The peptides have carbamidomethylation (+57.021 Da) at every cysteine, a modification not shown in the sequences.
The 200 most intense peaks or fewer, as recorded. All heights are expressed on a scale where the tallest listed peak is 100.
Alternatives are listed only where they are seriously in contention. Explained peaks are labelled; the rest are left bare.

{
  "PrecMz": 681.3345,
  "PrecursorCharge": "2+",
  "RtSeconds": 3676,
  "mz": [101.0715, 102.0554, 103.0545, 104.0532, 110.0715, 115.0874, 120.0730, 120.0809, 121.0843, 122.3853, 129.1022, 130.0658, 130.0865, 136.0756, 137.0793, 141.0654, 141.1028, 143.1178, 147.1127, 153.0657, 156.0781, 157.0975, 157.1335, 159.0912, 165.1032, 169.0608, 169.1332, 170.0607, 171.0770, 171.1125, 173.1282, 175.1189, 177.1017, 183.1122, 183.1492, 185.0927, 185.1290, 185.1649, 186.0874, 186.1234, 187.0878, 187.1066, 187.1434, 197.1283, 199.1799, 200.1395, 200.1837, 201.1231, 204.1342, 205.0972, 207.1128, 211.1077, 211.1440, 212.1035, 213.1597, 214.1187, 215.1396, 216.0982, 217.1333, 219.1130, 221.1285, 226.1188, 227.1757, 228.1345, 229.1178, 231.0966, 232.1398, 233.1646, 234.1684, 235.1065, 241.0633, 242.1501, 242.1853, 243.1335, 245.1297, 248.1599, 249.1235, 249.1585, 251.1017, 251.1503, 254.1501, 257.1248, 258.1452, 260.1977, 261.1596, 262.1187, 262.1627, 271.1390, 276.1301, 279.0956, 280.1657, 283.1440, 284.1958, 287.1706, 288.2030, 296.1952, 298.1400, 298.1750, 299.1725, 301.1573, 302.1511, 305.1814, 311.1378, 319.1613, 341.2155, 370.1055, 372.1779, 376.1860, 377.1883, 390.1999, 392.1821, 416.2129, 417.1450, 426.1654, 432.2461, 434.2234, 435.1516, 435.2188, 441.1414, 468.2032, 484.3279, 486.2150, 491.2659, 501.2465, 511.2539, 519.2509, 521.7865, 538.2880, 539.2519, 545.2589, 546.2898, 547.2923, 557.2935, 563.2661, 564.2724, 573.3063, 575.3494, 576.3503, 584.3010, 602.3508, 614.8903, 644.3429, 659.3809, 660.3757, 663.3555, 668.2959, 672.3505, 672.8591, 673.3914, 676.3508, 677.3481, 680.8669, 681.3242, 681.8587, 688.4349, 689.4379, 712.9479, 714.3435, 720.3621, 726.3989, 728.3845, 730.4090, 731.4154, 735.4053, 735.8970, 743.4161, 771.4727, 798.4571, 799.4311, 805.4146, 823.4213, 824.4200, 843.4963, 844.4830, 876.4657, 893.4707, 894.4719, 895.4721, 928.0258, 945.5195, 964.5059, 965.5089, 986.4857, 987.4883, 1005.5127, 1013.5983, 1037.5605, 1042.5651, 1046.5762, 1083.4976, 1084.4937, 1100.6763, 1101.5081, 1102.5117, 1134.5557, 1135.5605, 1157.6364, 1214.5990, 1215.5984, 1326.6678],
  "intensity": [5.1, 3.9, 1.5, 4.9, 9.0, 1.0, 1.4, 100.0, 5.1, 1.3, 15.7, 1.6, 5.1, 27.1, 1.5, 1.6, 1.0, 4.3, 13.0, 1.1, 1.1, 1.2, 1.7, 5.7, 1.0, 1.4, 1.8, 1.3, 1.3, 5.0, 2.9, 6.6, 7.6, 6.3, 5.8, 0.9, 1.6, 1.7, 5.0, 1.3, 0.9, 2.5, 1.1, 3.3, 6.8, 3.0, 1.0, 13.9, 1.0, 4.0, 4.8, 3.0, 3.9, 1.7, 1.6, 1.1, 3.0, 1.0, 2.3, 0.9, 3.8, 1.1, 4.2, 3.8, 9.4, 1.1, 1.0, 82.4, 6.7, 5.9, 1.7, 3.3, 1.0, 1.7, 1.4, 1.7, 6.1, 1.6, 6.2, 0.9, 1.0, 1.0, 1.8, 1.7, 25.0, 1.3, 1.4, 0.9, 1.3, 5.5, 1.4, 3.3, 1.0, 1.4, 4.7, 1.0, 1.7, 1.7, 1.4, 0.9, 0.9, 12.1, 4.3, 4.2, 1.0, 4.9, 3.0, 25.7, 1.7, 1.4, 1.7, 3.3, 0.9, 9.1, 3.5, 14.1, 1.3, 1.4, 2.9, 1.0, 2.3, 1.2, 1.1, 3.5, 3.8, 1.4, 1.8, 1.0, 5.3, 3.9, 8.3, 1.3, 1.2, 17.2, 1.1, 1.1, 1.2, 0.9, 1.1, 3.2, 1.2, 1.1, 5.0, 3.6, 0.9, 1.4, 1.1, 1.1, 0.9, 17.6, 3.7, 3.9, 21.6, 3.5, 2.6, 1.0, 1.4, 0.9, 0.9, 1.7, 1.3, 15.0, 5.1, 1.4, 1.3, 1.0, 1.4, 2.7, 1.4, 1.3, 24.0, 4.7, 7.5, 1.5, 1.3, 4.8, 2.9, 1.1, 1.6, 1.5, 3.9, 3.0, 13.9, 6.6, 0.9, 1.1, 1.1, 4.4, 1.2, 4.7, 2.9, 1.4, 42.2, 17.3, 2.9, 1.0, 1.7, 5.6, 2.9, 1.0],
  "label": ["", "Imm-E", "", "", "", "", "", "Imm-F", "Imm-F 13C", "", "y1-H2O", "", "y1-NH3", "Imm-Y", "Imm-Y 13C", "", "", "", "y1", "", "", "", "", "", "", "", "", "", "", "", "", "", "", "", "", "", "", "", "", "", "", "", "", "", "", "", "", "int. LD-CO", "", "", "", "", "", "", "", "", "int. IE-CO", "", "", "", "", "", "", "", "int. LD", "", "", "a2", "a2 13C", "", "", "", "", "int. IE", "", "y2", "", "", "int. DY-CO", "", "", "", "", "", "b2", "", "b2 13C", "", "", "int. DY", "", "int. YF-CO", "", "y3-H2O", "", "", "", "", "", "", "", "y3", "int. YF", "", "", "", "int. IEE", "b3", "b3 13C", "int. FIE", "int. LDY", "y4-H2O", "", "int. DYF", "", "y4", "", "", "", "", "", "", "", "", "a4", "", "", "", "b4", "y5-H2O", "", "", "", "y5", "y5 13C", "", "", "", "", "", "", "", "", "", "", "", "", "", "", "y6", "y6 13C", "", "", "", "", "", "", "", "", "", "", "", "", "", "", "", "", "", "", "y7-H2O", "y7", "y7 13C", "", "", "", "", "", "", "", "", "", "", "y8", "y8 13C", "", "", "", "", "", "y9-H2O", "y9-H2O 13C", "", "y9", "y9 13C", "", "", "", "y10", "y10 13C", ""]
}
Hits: {"FLDYFIEEGTK": "99%"}
Mods: none | Bonds covered: 10 of 10 | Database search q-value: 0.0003 | Source protein: Globin domain-containing protein (PSYICH_LOCUS9337, A0A9P0CSF6) | Location: 151-161 | Taxon: Psylliodes chrysocephalus | Neutral mass: 1360.654 Da | Stretches of unproven order: none

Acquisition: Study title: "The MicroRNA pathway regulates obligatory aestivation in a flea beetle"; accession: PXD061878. Source species: Psylliodes chrysocephalus. Recorded for this sample: material: whole body, adult females (pool of 4). The proteins were cleaved with trypsin. For these measurements the instrument was Q Exactive and fragmentation was done by HCD.